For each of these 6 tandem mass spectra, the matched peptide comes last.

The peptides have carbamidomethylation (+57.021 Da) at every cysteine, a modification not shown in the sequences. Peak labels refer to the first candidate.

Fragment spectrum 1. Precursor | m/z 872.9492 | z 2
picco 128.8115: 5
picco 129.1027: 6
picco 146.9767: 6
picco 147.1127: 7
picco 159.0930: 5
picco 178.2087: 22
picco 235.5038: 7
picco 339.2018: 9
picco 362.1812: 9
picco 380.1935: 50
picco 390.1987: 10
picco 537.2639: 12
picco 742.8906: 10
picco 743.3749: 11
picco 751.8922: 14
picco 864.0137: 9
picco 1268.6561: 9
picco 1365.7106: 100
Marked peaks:
ion	m/z
y1	147.1127
y4	390.1987
y5	537.2639
y11	1268.6561
y12	1365.7106
y13++	751.8922
b3	380.1935
y1-H2O	129.1027
y13-H2O++	742.8906
y13-NH3++	743.3749
b3-H2O	362.1812
PLQ internal	339.2018
Peptide call: LEHPLQTFLEFGADK
Est. probability: 90%
Molecular formula: C81H121N19O24 | Theoretical neutral mass: 1743.8832 Da

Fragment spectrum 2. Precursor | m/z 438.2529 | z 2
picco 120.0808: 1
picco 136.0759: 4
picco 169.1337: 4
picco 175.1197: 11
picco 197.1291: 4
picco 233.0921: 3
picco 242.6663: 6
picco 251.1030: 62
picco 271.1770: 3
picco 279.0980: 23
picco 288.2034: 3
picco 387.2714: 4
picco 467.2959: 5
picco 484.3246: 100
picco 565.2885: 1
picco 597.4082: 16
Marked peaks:
ion	m/z
y1	175.1197
y2	288.2034
y3	387.2714
y4	484.3246
y4++	242.6663
y5	597.4082
b2	279.0980
y2-NH3	271.1770
y4-NH3	467.2959
a2	251.1030
PV-CO internal	169.1337
PV internal	197.1291
imm(Y)	136.0759
Peptide call: DYIPVLR
Est. probability: 99%
Molecular formula: C41H66N10O11 | Theoretical neutral mass: 874.4913 Da

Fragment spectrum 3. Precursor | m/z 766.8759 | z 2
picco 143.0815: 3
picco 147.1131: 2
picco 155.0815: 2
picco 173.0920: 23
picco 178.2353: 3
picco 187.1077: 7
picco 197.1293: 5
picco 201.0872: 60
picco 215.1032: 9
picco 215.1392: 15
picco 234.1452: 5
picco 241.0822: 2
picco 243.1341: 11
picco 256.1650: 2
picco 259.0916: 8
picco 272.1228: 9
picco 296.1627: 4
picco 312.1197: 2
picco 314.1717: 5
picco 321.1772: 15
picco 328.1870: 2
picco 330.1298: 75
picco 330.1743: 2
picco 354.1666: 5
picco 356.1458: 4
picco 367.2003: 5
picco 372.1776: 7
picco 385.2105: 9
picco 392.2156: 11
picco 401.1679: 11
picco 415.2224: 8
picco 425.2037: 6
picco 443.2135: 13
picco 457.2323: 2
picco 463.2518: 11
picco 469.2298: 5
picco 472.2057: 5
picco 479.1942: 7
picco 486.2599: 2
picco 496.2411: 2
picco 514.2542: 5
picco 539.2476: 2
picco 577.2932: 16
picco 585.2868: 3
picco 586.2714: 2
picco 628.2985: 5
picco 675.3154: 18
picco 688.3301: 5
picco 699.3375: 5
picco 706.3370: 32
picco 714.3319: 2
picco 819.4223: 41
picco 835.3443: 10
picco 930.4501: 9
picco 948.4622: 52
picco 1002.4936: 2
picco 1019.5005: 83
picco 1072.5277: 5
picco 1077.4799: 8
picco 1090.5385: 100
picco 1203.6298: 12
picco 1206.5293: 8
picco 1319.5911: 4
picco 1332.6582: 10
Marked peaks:
ion	m/z
y1	147.1131
y2	234.1452
y3	321.1772
y4	392.2156
y5	463.2518
y6	577.2932
y7	706.3370
y8	819.4223
y9	948.4622
y10	1019.5005
y11	1090.5385
y12	1203.6298
y13	1332.6582
b2	201.0872
b3	330.1298
b4	443.2135
b5	514.2542
b6	585.2868
b7	714.3319
y7-H2O	688.3301
y9-H2O	930.4501
y11-H2O	1072.5277
b3-H2O	312.1197
b4-H2O	425.2037
b5-H2O	496.2411
a2	173.0920
a4	415.2224
a5	486.2599
AA internal	143.0815
EI-CO internal	215.1392
EE-H2O internal	241.0822
EI internal	243.1341
IAA internal	256.1650
EE internal	259.0916
AAE internal	272.1228
EIA-H2O internal	296.1627
EIA internal	314.1717
EEI-H2O internal	354.1666
EEI internal	372.1776
EIAA internal	385.2105
Peptide call: AEEIAAEIENAASSK
Est. probability: 99%
Molecular formula: C63H105N17O27 | Theoretical neutral mass: 1531.7366 Da

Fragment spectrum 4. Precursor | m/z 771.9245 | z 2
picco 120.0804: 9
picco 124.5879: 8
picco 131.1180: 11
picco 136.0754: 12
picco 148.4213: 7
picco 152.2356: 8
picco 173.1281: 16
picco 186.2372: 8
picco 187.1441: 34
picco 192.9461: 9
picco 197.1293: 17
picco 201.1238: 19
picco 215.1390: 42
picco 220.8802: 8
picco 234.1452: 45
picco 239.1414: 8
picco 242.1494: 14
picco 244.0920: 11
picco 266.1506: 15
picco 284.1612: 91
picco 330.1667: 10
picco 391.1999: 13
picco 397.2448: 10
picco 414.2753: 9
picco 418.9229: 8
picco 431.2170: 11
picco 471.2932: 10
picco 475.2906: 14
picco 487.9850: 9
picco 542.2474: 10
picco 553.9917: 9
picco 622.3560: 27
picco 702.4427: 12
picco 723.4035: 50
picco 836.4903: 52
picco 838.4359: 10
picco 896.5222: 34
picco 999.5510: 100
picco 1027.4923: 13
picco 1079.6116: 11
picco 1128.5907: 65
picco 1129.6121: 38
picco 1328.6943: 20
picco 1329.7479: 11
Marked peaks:
ion	m/z
y2	234.1452
y5	475.2906
y6	622.3560
y7	723.4035
y8	836.4903
y9	999.5510
y10	1128.5907
b2	215.1390
b2-H2O	197.1293
b3-H2O	284.1612
b4-H2O	397.2448
a2	187.1441
SL-CO internal	173.1281
SL internal	201.1238
AAV internal	242.1494
SLE internal	330.1667
TFAA internal	391.1999
TSLE internal	431.2170
imm(F)	120.0804
imm(Y)	136.0754
Peptide call: LTSLEYLTFAAVSK
Est. probability: 99%
Molecular formula: C72H115N15O22 | Theoretical neutral mass: 1541.8341 Da

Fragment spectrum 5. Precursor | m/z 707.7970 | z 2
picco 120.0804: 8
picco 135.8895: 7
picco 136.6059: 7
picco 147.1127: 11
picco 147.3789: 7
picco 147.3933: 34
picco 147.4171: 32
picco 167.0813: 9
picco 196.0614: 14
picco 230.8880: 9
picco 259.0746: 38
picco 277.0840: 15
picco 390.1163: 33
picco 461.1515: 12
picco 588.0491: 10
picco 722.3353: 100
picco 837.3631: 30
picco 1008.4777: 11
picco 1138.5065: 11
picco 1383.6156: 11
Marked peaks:
ion	m/z
y1	147.1127
y6	722.3353
y7	837.3631
y10	1138.5065
b2	277.0840
b2-H2O	259.0746
b3-H2O	390.1163
b4-H2O	461.1515
Peptide call: EM[Oxidation]MAVDPEYGEK
Est. probability: 90%
Molecular formula: C59H91N13O23S2 | Theoretical neutral mass: 1413.5792 Da

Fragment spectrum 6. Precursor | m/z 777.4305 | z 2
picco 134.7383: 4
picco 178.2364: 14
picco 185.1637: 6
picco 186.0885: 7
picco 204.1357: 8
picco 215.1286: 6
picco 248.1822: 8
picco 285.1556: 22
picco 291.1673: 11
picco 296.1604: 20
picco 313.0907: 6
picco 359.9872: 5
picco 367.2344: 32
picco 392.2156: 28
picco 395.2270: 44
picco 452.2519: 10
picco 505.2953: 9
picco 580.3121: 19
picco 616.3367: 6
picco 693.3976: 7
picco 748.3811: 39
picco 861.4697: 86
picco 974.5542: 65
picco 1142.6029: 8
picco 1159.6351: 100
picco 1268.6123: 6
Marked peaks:
ion	m/z
y2	204.1357
y3	291.1673
y4	392.2156
y5	505.2953
y7	748.3811
y8	861.4697
y9	974.5542
y11	1159.6351
b3	296.1604
b4	395.2270
b5	452.2519
b6	580.3121
b7	693.3976
y6-NH3	616.3367
y11-NH3	1142.6029
a4	367.2344
GQ internal	186.0885
VGQ internal	285.1556
Peptide call: [Gln->pyro-Glu]-QALVGQIIDQLTSGK
Est. probability: 99%
Molecular formula: C68H116N18O23 | Theoretical neutral mass: 1552.8461 Da

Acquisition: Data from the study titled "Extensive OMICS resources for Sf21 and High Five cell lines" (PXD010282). The study covers Spodoptera frugiperda and Trichoplusia ni. The protease used was trypsin. Fragment m/z values are singly charged equivalents where a charge could be assigned, and as recorded otherwise.